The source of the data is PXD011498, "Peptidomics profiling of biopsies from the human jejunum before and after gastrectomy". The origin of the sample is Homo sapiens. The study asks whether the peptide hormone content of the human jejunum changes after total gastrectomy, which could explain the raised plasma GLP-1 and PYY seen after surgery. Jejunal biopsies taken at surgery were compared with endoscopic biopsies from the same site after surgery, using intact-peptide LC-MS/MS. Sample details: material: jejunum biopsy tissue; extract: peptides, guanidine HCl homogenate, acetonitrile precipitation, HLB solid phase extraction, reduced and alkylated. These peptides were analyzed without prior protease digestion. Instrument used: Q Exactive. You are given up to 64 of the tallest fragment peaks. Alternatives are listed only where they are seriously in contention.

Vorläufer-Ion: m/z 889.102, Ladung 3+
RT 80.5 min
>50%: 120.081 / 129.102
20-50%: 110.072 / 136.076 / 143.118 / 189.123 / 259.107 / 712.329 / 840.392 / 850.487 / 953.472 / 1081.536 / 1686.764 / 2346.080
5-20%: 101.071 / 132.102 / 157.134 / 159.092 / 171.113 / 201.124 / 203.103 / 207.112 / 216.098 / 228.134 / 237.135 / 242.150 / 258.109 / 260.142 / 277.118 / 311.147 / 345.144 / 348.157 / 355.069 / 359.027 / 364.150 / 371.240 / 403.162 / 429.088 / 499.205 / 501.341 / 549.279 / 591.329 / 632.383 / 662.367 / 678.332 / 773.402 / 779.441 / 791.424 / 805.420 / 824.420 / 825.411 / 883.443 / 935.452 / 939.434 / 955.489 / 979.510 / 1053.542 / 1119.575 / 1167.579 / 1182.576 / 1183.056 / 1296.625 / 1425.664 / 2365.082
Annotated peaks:
ion	m/z
Imm-Q	101.071
Imm-F	120.081
y1	132.102
Imm-Y	136.076
y2-H2O	171.113
y2	189.123
int QS	216.098
int QL	242.150
int QE	258.109
b2-H2O	259.107
int MK	260.142
b2	277.118
b6-NH3++	348.157
b3	364.150
b4-H2O	403.162
y5	501.341
y6	632.383
b6	712.329
y7	779.441
b7	840.392
y8	850.487
b8-H2O	935.452
b8	953.472
a9	1053.542
b9	1081.536
b11	1296.625
b12	1425.664
b14	1686.764
b20-H2O	2346.080
Peptide: (ac)-SFSGKYQLQSQENFEAFMKAIGL
How sure: 99%
Modifications: acetylation on the N-terminus
Chemical formula: C121H181N29O37S
Backbone bonds with an ion: 15 of 22
From protein: Fatty acid-binding protein, liver (FABP1, P07148)
Location: 2-24
Protein's organism: Homo sapiens
Residues whose order the peaks leave open: S1-F2, G4-Y6, S10-Q11, N13-F14, K19-I21